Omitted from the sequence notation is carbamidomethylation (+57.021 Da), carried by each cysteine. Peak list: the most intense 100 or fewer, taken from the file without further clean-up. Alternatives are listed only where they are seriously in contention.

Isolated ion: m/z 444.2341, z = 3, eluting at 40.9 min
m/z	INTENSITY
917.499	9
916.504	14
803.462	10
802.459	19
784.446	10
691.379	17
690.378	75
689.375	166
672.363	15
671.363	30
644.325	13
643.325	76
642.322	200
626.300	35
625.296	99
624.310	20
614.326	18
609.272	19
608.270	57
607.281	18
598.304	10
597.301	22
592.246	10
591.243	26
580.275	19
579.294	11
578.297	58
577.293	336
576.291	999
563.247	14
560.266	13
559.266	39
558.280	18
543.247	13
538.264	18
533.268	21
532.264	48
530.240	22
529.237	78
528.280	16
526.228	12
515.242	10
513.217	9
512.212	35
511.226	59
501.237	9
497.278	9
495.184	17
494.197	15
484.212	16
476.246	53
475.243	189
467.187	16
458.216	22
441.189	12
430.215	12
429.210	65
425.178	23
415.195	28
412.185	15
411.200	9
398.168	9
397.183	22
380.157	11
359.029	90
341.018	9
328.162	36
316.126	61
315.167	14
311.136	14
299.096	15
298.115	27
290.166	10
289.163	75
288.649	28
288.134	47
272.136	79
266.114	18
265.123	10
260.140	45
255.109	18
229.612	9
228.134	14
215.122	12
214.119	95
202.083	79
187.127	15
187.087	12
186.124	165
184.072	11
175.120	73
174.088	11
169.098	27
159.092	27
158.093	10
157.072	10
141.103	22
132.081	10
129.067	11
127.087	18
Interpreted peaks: [(175.120, "y1 +R"), (289.163, "y2 +N"), (475.243, "y3 +W"), (576.291, "y4 +T"), (288.649, "y4++"), (689.375, "y5 +I"), (802.459, "y6 +L"), (916.504, "y7 +N"), (214.119, "b2 +NV"), (328.162, "b3 +N"), (415.195, "b4 +S"), (529.237, "b5 +N"), (642.322, "b6 +L"), (158.093, "y1-NH3"), (272.136, "y2-NH3"), (458.216, "y3-NH3"), (229.612, "y3-NH3++"), (558.280, "y4-H2O"), (559.266, "y4-NH3"), (671.363, "y5-H2O"), (784.446, "y6-H2O"), (311.136, "b3-NH3"), (397.183, "b4-H2O"), (398.168, "b4-NH3"), (511.226, "b5-H2O"), (512.212, "b5-NH3"), (624.310, "b6-H2O"), (625.296, "b6-NH3"), (186.124, "a2"), (614.326, "a6"), (174.088, "int. NS-CO"), (184.072, "int. NS-H2O"), (202.083, "int. NS"), (228.134, "int. NL"), (260.140, "int. TW-CO"), (288.134, "int. TW"), (298.115, "int. NSN-H2O"), (315.167, "int. SNL"), (316.126, "int. NSN"), (429.210, "int. NSNL"), (159.092, "immonium W"), (187.127, "a2 M+1"), (215.122, "b2 M+1"), (290.166, "y2 M+1"), (430.215, "int. NSNL M+1"), (476.246, "y3 M+1"), (513.217, "b5-NH3 M+1"), (530.240, "b5 M+1"), (560.266, "y4-NH3 M+1"), (577.293, "y4 M+1"), (578.297, "y4 M+2"), (626.300, "b6-NH3 M+1"), (643.325, "b6 M+1"), (644.325, "b6 M+2"), (672.363, "y5-H2O M+1"), (690.378, "y5 M+1"), (691.379, "y5 M+2"), (803.462, "y6 M+1")]
Peptide: NVNSNLITWNR
How sure: confident
Chemical formula: C57H91N19O18
Error: +1.1 ppm
Intensity explained: 83%
Backbone bonds with an ion: 9 of 10
Protein match: Pachytene checkpoint protein 2 homolog (TRIP13, Q15645)
Protein positions: 163-173
Precursor neutral mass: 1329.680 Da

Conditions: organism=Homo sapiens. Digestion protease: trypsin. Peptides were fragmented with HCD.